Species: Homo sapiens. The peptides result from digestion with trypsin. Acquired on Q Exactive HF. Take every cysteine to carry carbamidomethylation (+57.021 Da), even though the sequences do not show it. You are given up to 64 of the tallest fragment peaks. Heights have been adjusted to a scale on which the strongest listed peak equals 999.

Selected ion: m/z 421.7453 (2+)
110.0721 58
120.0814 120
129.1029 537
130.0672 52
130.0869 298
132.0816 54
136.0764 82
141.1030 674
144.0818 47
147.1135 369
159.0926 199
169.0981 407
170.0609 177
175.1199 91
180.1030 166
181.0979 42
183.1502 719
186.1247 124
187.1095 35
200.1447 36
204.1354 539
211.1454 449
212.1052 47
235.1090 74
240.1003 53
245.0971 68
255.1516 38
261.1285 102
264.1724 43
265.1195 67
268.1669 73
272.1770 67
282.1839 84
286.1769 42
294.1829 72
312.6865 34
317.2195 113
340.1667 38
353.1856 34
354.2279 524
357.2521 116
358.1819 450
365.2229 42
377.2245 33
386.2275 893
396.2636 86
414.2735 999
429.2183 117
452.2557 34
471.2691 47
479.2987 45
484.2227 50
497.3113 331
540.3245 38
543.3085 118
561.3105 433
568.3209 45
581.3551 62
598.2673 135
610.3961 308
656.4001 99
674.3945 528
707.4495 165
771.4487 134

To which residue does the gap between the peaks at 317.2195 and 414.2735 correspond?
With a residue mass of 97.0528, proline (P) matches the gap of 97.0540.

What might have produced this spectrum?
APLM[+15.9949]PLGK [firm]

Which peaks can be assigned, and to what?
  129.1029 y1-H2O
  130.0869 y1-NH3
  141.1030 a2
  147.1135 y1
  169.0981 b2
  183.1502 internal-PL-CO
  186.1247 y2-H2O
  187.1095 y2-NH3
  204.1354 y2
  211.1454 internal-PL
  245.0971 internal-M[+15.9949]P
  261.1285 internal-LM[+15.9949]
  264.1724 b3-H2O
  268.1669 internal-PLG
  282.1839 b3
  317.2195 y3
  354.2279 y7-CH4SO++
  358.1819 internal-PLM[+15.9949]
  365.2229 b4-CH4SO
  386.2275 y7++
  396.2636 y4-H2O
  414.2735 y4
  429.2183 b4
  471.2691 internal-LM[+15.9949]PL
  497.3113 y5-CH4SO
  561.3105 y5
  568.3209 internal-PLM[+15.9949]PL
  610.3961 y6-CH4SO
  674.3945 y6
  707.4495 y7-CH4SO
  771.4487 y7

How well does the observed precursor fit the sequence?
Theoretical m/z = 421.7439, thus error = +3.4 ppm.

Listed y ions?
y1, y2, y3, y4, y5, y6 and y7.

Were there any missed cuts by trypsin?
Zero.

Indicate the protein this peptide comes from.
Laminin subunit gamma-2 (LAMC2, Q13753), residues 298 to 305.